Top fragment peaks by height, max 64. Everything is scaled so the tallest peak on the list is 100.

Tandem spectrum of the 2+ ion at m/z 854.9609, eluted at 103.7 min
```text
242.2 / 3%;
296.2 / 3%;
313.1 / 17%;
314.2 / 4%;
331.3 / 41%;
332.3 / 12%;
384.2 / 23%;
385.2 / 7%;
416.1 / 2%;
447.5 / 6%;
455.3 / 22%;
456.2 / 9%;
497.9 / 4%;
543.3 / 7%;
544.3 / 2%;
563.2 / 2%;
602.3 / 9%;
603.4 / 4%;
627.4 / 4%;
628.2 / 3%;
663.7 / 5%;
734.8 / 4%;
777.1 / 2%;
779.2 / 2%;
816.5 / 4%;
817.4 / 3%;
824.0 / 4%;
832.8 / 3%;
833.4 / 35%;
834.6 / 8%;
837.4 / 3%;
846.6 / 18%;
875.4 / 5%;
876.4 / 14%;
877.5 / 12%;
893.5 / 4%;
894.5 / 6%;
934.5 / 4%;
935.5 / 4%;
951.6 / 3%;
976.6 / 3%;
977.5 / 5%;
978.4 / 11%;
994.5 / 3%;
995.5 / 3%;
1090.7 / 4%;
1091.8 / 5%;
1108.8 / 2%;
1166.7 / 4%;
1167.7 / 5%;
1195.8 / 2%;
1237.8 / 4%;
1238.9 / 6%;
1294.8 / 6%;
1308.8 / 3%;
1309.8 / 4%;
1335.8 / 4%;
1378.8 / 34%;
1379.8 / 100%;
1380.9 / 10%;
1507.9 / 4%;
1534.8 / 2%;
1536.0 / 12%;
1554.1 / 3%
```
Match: [Acetyl]-AQAAAFITPPRPDGVR (very strong, 99%)
Modifications: acetylation on the N-terminus
Molecular formula: C76H121N23O22
Cleavages seen: 10 of 15
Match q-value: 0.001
Explained peaks:
```text
242.2 / 3% "b2";
296.2 / 3% "b3-NH3";
313.1 / 17% "b3";
314.2 / 4% "?";
331.3 / 41% "y3";
332.3 / 12% "?";
384.2 / 23% "b4";
385.2 / 7% "b4 iso1";
416.1 / 2% "?";
447.5 / 6% "?";
455.3 / 22% "b5";
456.2 / 9% "b5 iso1";
497.9 / 4% "y9^2";
543.3 / 7% "y5";
544.3 / 2% "y5 iso1";
563.2 / 2% "?";
602.3 / 9% "b6";
603.4 / 4% "b6 iso1";
627.4 / 4% "?";
628.2 / 3% "?";
663.7 / 5% "?";
734.8 / 4% "?";
777.1 / 2% "?";
779.2 / 2% "?";
816.5 / 4% "b8";
817.4 / 3% "?";
824.0 / 4% "?";
832.8 / 3% "?";
833.4 / 35% "?";
834.6 / 8% "?";
837.4 / 3% "?";
846.6 / 18% "?";
875.4 / 5% "?";
876.4 / 14% "?";
877.5 / 12% "?";
893.5 / 4% "y8";
894.5 / 6% "?";
934.5 / 4% "?";
935.5 / 4% "?";
951.6 / 3% "?";
976.6 / 3% "y9-H2O";
977.5 / 5% "y9-NH3";
978.4 / 11% "?";
994.5 / 3% "y9";
995.5 / 3% "?";
1090.7 / 4% "y10-NH3";
1091.8 / 5% "?";
1108.8 / 2% "?";
1166.7 / 4% "b11";
1167.7 / 5% "?";
1195.8 / 2% "?";
1237.8 / 4% "y11-NH3";
1238.9 / 6% "?";
1294.8 / 6% "?";
1308.8 / 3% "y12-NH3";
1309.8 / 4% "?";
1335.8 / 4% "?";
1378.8 / 34% "b13";
1379.8 / 100% "y13-NH3";
1380.9 / 10% "y13-NH3 iso1";
1507.9 / 4% "?";
1534.8 / 2% "b15";
1536.0 / 12% "?";
1554.1 / 3% "?"
```

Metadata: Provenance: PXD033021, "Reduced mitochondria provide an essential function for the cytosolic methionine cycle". Species of origin: Paratrimastix pyriformis. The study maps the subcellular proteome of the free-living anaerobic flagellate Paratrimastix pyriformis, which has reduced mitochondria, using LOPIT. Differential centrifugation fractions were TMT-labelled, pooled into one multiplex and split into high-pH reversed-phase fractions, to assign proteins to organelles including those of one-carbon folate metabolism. The proteins underwent trypsin digestion. Peptides were fragmented with CID and the spectra were recorded on Orbitrap Fusion. Fragment tolerance: 0.5 m/z.